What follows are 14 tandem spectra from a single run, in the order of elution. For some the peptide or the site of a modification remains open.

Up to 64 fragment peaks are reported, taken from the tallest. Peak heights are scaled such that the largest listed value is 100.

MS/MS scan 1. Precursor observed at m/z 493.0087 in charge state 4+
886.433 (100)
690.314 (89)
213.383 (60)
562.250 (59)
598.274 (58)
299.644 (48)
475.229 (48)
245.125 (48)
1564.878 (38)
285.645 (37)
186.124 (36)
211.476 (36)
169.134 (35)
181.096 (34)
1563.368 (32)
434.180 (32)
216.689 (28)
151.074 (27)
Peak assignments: y3(2+) +EGR (181.096), y6 +GGS (562.250), y8 +GA (690.314), y10 +PV (886.433), b5 (598.274), b5(2+) (299.644), GK internal (186.124)
Hits:
1. SKNMHVVTGKPVGAGGSEGR picked at isotope +1 (90%)

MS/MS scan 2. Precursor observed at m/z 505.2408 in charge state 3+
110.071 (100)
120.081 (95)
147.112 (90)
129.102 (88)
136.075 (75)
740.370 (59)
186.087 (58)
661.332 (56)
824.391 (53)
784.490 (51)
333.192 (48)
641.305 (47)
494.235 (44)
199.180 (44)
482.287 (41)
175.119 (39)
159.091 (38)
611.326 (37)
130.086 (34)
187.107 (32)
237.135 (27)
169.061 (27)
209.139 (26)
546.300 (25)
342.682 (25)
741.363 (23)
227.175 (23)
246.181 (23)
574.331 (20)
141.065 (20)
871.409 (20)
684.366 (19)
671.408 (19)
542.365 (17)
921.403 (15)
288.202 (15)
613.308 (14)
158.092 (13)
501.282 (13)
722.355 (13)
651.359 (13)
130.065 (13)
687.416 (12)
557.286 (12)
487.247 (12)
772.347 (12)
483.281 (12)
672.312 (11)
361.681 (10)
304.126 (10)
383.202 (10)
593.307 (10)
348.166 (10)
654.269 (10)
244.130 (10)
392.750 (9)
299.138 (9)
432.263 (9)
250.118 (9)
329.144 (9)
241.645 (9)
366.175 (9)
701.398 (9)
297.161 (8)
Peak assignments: y1 +R (175.119), y2 +L (288.202), y4 +GH (482.287), y4(2+) (241.645), y5 +E (611.326), y6 +E (740.370), y7 +M (871.409), b2 +HV (237.135), b3 +E (366.175), b4 +Q (494.235), b5 +F (641.305), b6 +M (772.347), y1-NH3 (158.092), y5-H2O(2+) (297.161), y6-H2O (722.355), y6-H2O(2+) (361.681), b3-H2O (348.166), a2 (209.139), a5 (613.308), imm H (110.071), imm F (120.081)
Hits:
1. HVEQFMEEGHLR picked at isotope +2 (99%)

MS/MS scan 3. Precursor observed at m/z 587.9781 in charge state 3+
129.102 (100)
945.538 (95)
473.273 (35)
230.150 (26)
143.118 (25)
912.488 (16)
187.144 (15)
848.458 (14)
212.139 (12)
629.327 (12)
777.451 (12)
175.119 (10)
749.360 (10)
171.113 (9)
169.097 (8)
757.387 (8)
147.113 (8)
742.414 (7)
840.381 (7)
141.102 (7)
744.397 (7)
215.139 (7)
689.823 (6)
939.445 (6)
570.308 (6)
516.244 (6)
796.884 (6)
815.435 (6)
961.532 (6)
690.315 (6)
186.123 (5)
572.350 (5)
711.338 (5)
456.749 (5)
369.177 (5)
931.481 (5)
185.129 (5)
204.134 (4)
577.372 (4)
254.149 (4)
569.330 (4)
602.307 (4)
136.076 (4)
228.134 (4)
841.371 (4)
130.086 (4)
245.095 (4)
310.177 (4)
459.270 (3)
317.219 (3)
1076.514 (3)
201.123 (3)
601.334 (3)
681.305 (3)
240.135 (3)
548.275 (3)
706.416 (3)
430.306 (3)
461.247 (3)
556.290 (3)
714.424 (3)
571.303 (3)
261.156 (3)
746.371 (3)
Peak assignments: y1 +K (147.113), y14(2+) (746.371), b2 +AV (171.113), y1-H2O (129.102), y1-NH3 (130.086), y2-NH3 (201.123), y5-NH3 (548.275), a2 (143.118)
Hits:
1. AVVGKVDVDANQEFAAK picked at isotope +1 (45%)
2. another sequence or form (55%)

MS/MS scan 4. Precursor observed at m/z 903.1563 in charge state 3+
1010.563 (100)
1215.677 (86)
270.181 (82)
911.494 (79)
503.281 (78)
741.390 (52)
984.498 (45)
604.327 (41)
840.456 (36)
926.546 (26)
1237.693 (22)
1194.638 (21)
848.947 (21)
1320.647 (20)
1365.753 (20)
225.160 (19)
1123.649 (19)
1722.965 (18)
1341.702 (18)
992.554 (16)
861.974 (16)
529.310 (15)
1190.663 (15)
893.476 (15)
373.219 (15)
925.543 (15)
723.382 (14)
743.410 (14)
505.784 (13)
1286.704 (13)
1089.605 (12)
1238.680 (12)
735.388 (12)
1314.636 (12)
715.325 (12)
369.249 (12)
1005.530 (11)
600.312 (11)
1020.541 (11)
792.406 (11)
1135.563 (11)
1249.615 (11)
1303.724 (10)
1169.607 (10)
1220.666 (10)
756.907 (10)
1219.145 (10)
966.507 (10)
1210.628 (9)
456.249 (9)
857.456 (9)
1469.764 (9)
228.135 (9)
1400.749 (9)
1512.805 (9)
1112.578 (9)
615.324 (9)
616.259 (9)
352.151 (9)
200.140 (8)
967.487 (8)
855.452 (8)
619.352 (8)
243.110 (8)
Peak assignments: y5 (503.281), y6 +T (604.327), y7 +H (741.390), y8 +V (840.456), y9 +A (911.494), y9(2+) (456.249), y10 +V (1010.563), y10(2+) (505.784), y11 +I (1123.649), y12 +N (1237.693), y12(2+) (619.352), y14 +GA (1365.753), y15 +F (1512.805), y15(2+) (756.907), y17 +PL (1722.965), y17(2+) (861.974), y22(2+) (1169.607), y23(2+) +V (1219.145), b3 +GLV (270.181), b4 +V (369.249), b8 (855.452), b9 +E (984.498), b11 +PL (1194.638), b12 +F (1341.702), b14 +GA (1469.764), b14(2+) (735.388), b15(2+) +N (792.406), b16(2+) +I (848.947), y7-H2O (723.382), y9-H2O (893.476), y10-H2O (992.554), y12-NH3 (1220.666), y23-NH3(2+) (1210.628), NI-CO internal (200.140), NI internal (228.135), GAN internal (243.110), PLFGAN internal (600.312)
Hits:
1. GLVVDDQKEPLFGANIVAVHTPTGTK picked at isotope +1 (99%)

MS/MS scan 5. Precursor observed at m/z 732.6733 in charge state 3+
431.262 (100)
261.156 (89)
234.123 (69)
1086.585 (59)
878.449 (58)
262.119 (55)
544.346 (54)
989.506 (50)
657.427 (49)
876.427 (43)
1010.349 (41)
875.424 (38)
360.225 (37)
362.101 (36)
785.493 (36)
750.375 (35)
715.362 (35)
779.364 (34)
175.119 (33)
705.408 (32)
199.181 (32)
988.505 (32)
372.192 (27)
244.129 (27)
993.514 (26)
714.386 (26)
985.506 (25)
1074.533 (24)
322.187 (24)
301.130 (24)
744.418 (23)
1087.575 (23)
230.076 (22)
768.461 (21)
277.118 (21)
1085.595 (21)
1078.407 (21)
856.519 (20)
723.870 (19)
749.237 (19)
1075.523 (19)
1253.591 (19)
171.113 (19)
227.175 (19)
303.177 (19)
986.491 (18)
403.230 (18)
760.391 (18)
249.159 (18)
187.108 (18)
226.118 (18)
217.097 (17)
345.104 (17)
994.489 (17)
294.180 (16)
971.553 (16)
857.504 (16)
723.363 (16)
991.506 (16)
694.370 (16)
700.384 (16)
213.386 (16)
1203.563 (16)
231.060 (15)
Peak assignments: y2 +NK (261.156), y3 +V (360.225), y4 +A (431.262), y5 +I (544.346), y6 +L (657.427), y7 +Q (785.493), y8 +A (856.519), y9 +N(+0.98) (971.553), y10 +D (1086.585), b2 +NF (262.119), b9 (1010.349), y2-NH3 (244.129), y7-NH3 (768.461), a2 (234.123), DND internal (345.104)
Hits:
1. NFSEGMDNDVDN(+0.98)AQLIAVNK picked at isotope +1 (85%)
2. NFSEGMDNDVDNAQLIAVNK picked at isotope +2 (5%)
The 1 Da shift has two readings: isotope or deamidation.

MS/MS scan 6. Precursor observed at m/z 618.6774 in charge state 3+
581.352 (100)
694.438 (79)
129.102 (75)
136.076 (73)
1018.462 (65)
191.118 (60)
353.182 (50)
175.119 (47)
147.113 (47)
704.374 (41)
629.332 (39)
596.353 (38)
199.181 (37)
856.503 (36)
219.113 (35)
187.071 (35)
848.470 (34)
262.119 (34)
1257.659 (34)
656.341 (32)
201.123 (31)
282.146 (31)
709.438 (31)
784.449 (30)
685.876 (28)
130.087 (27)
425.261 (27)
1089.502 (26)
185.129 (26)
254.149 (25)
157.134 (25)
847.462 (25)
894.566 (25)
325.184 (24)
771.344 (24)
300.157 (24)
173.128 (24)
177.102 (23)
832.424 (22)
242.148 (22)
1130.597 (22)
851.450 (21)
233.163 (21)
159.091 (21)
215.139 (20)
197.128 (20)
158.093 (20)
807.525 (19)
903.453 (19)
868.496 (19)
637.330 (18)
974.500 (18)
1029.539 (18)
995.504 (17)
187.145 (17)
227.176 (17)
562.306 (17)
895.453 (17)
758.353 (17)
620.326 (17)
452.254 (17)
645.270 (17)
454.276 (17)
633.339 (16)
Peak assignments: y1 +K (147.113), y4 +HAV (454.276), y6 +AA (596.353), y7 +I (709.438), y8 +F (856.503), y12 (1257.659), y12(2+) (629.332), y13(2+) +I (685.876), b2 +EG (187.071), b3 +L (300.157), y1-H2O (129.102), y1-NH3 (130.087), y12-H2O(2+) (620.326), b3-H2O (282.146), b4-H2O (353.182), GLA internal (242.148)
Hits:
1. EGLALIN(+0.98)GTQFIAAHAVK (85%)
2. another sequence or form (15%)

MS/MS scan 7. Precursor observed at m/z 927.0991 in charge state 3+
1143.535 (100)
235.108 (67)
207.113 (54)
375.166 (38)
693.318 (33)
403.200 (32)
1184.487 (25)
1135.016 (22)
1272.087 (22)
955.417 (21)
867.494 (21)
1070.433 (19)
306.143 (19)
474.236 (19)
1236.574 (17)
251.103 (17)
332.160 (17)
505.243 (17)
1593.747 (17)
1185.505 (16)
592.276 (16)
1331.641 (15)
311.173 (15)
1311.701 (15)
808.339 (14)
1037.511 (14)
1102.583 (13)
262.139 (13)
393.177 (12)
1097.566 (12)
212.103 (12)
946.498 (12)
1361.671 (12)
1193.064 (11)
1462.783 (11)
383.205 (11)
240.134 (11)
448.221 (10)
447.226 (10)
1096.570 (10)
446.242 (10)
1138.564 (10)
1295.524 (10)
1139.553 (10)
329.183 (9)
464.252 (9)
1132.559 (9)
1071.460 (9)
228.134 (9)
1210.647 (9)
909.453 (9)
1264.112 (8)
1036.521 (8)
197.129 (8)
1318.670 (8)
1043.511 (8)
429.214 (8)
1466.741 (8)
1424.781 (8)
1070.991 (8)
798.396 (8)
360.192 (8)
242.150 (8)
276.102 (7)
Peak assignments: y2 +DK (262.139), y3 +W (448.221), y4 +G (505.243), y5 +S (592.276), y6 +T (693.318), y7 +D (808.339), y8 +F (955.417), y9 +D (1070.433), y10 +N (1184.487), y19(2+) (1143.535), y20(2+) +V (1193.064), y21(2+) +S (1236.574), y22(2+) +A (1272.087), b2 +YA (235.108), b3 +A (306.143), b4 +S (393.177), b12 (1318.670), y11-NH3 (1295.524), y19-NH3(2+) (1135.016), b4-H2O (375.166), b5-H2O (474.236), b8-NH3(2+) (429.214), a2 (207.113), VP internal (197.129), AASV internal (329.183), PER internal (383.205)
Hits:
1. YAASVPERPVTFFQNDFDTSGWDK picked at isotope +2 (99%)

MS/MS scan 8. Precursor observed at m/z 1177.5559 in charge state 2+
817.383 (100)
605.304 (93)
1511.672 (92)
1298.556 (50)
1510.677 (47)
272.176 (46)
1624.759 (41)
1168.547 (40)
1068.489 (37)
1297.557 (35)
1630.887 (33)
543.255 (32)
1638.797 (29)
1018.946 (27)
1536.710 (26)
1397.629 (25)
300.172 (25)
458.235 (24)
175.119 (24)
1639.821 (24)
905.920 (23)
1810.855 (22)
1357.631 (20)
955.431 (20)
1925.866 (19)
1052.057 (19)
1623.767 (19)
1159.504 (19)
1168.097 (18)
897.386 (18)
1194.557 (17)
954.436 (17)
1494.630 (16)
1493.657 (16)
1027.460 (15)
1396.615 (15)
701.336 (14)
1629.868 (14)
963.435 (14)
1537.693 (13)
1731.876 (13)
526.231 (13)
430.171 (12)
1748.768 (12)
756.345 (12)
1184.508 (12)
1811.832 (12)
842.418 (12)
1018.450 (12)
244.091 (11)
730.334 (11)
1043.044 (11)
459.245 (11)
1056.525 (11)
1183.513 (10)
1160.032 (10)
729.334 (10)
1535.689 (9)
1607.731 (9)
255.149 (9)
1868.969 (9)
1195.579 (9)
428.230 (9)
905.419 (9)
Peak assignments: y1 +R (175.119), y4 +GPE (458.235), y5 +F (605.304), y7 +PD (817.383), y8 +H (954.436), y9 +N (1068.489), y10 +D (1183.513), y11 +N (1297.557), y12 +V (1396.615), y13 +N(+0.98) (1511.672), y14 +I (1624.759), y15(2+) +W (905.920), y16 +D (1925.866), y16(2+) (963.435), y17(2+) +Q (1027.460), b2 +WI (300.172), b3 +Q (428.230), b4 +D (543.255), b5 +W (729.334), b6 +I (842.418), b8 +N(+0.98)V (1056.525), b12 (1536.710), b14 +PD (1748.768), y13-H2O (1493.657), y13-NH3 (1494.630), y14-NH3 (1607.731), y15-NH3(2+) (897.386), y17-H2O(2+) (1018.450), y17-NH3(2+) (1018.946), b4-NH3 (526.231), a2 (272.176), a5 (701.336), QD internal (244.091), QDW internal (430.171), b5 M+1 (730.334), y10 M+1 (1184.508), y11 M+1 (1298.556), y12 M+1 (1397.629)
Hits:
1. WIQDWIN(+0.98)VNDNHPDFGPER picked at isotope +1 (50%)
2. WIQDWINVNDNHPDFGPER picked at isotope +2 (35%)
3. WIQDWINVN(+0.98)DNHPDFGPER picked at isotope +1 (5%)
The 1 Da shift has two readings: isotope or deamidation.

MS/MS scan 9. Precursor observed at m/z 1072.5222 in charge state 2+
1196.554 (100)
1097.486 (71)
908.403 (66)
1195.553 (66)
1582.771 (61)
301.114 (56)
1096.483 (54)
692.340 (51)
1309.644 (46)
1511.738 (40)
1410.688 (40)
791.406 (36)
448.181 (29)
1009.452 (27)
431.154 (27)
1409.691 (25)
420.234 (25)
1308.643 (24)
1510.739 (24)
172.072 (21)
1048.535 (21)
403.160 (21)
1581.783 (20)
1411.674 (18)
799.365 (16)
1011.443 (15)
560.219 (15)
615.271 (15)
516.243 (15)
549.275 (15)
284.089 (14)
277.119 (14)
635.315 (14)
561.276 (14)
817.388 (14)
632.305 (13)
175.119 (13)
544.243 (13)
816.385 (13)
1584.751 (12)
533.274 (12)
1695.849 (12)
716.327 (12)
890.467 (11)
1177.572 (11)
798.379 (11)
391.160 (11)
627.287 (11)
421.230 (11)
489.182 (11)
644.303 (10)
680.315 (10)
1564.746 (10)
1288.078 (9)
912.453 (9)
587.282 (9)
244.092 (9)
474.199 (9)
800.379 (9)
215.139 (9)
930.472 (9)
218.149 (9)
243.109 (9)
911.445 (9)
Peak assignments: y2 +AK (218.149), y4 +AM (420.234), y5 +E (549.275), y6 +M (680.315), y8 +PM (908.403), y9 +T (1009.452), y10 +S (1096.483), y11 +V (1195.553), y12 +I (1308.643), y13 +T (1409.691), y14 +T (1510.739), y15 +A (1581.783), b2 +GN (172.072), b3 +E (301.114), b4 +F (448.181), b5 +I (561.276), b6 +A (632.305), y15-NH3 (1564.746), y17-H2O(2+) (912.453), b3-NH3 (284.089), b4-NH3 (431.154), b5-NH3 (544.243), b6-NH3 (615.271), b7-NH3 (716.327), b8-H2O (816.385), b8-NH3 (817.388), b9-NH3 (930.472), a5 (533.274), TI internal (215.139), NE internal (244.092), EF internal (277.119), NEF internal (391.160), PMME internal (489.182), PMMEA internal (560.219), y10 M+1 (1097.486), y11 M+1 (1196.554), y12 M+1 (1309.644), y13 M+1 (1410.688), y14 M+1 (1511.738)
Hits:
1. GNEFIATTIVSTPMMEAMAK picked at isotope +2 (95%)

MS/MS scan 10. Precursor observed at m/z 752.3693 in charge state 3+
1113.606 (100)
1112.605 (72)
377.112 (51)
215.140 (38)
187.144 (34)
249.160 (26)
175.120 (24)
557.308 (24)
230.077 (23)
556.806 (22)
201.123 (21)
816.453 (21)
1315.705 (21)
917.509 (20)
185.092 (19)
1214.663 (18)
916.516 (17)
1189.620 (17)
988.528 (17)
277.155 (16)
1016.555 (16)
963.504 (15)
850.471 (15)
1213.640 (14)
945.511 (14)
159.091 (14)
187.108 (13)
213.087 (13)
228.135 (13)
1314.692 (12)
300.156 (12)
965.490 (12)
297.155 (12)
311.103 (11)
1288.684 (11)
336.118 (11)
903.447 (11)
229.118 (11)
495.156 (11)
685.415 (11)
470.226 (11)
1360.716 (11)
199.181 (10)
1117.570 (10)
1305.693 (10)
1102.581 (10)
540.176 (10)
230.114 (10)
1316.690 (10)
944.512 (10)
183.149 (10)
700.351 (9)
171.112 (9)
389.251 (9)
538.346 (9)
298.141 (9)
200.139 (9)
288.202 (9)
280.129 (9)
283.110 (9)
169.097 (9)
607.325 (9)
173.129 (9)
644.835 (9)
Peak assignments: y1 +R (175.120), y2 +L (288.202), y4 +HI (538.346), y5 +F (685.415), y6 +M (816.453), y7 +Q (944.512), y9 +PA (1112.605), y9(2+) (556.806), y10 +T (1213.640), y10(2+) (607.325), y11 +T (1314.692), b2 +DN (230.077), b3 +M(+15.99) (377.112), b4 +Y (540.176), PAQ internal (297.155), IAD internal (300.156), y9(2+) M+1 (557.308), y7 M+1 (945.511), y9 M+1 (1113.606), y11 M+1 (1315.705)
Hits:
1. DNM(+15.99)YIADVTTPAQMFHILR picked at isotope +3 (99%)

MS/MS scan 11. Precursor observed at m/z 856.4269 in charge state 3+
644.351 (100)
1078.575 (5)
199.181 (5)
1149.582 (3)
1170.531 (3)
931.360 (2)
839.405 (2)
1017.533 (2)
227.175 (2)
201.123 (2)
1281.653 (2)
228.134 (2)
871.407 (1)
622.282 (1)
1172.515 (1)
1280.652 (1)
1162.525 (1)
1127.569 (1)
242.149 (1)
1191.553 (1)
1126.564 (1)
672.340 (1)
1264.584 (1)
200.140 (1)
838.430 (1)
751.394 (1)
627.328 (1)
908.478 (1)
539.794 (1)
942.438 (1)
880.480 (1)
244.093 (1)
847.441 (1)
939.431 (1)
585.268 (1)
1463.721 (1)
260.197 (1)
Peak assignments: y2 +LK (260.197), y8 (880.480), y10 +PT (1078.575), y10(2+) (539.794), y12 +MA (1280.652), b2 +NE (244.093), b8 (931.360), b10 +IQ (1172.515), y12 M+1 (1281.653)
Hits:
1. NEDTQDLDIQIMAPTAATEFTLK picked at isotope +2 (90%)

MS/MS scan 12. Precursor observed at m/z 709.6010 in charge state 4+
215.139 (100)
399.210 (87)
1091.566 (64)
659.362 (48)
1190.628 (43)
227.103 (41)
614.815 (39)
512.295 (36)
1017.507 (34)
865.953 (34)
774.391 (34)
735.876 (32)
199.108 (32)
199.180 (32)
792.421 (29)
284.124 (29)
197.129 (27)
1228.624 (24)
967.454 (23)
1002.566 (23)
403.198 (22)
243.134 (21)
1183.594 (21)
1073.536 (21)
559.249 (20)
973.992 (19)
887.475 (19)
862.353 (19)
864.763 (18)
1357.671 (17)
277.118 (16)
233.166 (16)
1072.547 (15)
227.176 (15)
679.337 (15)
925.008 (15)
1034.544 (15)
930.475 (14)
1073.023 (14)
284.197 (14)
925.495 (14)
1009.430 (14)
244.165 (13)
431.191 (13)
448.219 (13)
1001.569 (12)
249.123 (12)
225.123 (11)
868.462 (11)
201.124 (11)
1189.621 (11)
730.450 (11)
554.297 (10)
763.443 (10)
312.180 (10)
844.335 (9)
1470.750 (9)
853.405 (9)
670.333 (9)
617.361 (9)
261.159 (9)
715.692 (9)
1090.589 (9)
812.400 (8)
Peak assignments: y2 +HR (312.180), y3 +S (399.210), y4 +I (512.295), y5 +F (659.362), y6 +D (774.391), y7 +L (887.475), y8 +F (1034.544), y9 +G (1091.566), y10 +H (1228.624), y10(2+) (614.815), y11 +E (1357.671), y11(2+) (679.337), y12 +L (1470.750), y12(2+) (735.876), y13(2+) +L (792.421), y14(2+) +F (865.953), y15(2+) +E (930.475), y16(2+) +S (973.992), y17(2+) +S (1017.507), y22(3+) (864.763), b2 +EL (243.134), y11-H2O(2+) (670.333), y18-NH3(2+) (1073.023), b2-H2O (225.123), a2 (215.139), PE-CO internal (199.108), LL-CO internal (199.180), IS internal (201.124), PE internal (227.103), LL internal (227.176), FL-CO internal (233.166), EF-CO internal (249.123), FL internal (261.159), EF internal (277.118), PEG internal (284.124), PEGF internal (431.191), PEGFQ internal (559.249)
Hits:
1. ELPEGFQSSEFLLEHGFLDFISHR picked at isotope +1 (98%)

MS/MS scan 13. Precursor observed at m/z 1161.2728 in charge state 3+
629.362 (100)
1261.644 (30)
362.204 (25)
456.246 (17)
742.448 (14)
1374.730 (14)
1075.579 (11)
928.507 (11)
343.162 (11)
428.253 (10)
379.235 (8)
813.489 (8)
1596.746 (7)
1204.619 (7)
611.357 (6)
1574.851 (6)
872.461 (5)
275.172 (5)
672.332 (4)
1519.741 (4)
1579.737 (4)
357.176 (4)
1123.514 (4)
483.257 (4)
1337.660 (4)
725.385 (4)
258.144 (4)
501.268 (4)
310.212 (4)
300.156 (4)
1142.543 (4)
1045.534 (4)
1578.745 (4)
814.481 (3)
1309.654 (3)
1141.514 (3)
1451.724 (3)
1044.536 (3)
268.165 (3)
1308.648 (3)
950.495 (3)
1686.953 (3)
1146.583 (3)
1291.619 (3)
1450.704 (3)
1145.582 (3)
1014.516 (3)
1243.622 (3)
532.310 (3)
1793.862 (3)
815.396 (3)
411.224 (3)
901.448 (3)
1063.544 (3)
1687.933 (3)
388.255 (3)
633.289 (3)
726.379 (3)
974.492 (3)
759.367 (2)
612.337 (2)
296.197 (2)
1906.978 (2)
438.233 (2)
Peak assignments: y2 +QK (275.172), y3 +S (362.204), y5 +GI (532.310), y6 +P (629.362), y7 +L (742.448), y8 +A (813.489), y9 +D (928.507), y10 +F (1075.579), y11 +E (1204.619), y12 +G (1261.644), y13 +L (1374.730), y15 +SI (1574.851), y16 +I (1687.933), b4 (343.162), b5 +I (456.246), b8 +PTA (725.385), b9 +F (872.461), b11 +TA (1044.536), b12 +T (1145.582), b13 +Y (1308.648), b17 (1596.746), y2-NH3 (258.144), y6-H2O (611.357), y6-NH3 (612.337), y12-H2O (1243.622), b5-H2O (438.233), b17-H2O (1578.745), a5 (428.253), LPG internal (268.165), ADI internal (300.156), PVI internal (310.212), PGISQ internal (483.257), b11 M+1 (1045.534), b12 M+1 (1146.583), b13 M+1 (1309.654), b17-H2O M+1 (1579.737)
Hits:
1. GVADIPTAFTATYGSGSPVISILGEFDALPGISQK picked at isotope +2 (99%)

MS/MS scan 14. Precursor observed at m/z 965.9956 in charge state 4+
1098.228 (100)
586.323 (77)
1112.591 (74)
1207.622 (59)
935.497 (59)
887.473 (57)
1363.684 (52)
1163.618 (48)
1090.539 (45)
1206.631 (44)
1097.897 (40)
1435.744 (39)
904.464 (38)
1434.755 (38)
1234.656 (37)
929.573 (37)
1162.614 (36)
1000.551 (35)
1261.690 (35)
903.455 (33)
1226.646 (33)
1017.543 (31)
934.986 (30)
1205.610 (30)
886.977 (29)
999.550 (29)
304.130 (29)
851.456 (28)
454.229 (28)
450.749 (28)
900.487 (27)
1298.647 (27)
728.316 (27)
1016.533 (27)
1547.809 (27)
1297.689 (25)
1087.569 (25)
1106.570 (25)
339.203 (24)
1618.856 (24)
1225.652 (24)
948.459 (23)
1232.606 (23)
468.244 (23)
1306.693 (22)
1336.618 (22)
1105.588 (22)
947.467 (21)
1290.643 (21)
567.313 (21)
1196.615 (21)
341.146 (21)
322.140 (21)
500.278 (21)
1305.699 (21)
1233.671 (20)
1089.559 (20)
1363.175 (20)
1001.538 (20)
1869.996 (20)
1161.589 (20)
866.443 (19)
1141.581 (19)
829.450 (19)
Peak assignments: y8 (929.573), y14 (1618.856), y18(2+) (1016.533), b10 (1112.591), b11 +I (1225.652), b23-NH3(2+) (1161.589), b11 M+1 (1226.646)
Hits:
1. LGIDLKDIDEIASSVSGN(+0.98)VQADPSYENVESIINILK picked at isotope +1 (35%)
2. LGIDLKDIDEIASSVSGNVQADPSYENVESIINILK picked at isotope +2 (10%)
3. LGIDLKDIDEIASSVSGNVQADPSYEN(+0.98)VESIINILK picked at isotope +1 (5%)
4. another sequence or form (50%)
The 1 Da shift has two readings: isotope or deamidation.

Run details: The material is from Maribacter sp. MAR_2009_72. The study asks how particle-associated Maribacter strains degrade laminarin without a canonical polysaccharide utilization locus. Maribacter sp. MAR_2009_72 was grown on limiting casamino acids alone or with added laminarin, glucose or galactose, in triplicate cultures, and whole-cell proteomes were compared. Cells pelleted, bead-beating lysis, short SDS-PAGE run, in-gel trypsin digestion, C18 desalting; EASY-nLC 1200 with self-packed C18 column, 85 min gradient, Q Exactive HF data-dependent top 15 acquisition, label-free quantification. Conditions of this sample: strain: MAR_2009_72 (DSM 29384); material: cells; medium: HaHa_100V with 0.3 g/L casamino acids; treatment: galactose; dose: 2 g/L; time: harvest at OD600 0.25. Proteins were proteolysed with trypsin. Run on Q Exactive HF, fragmented with HCD.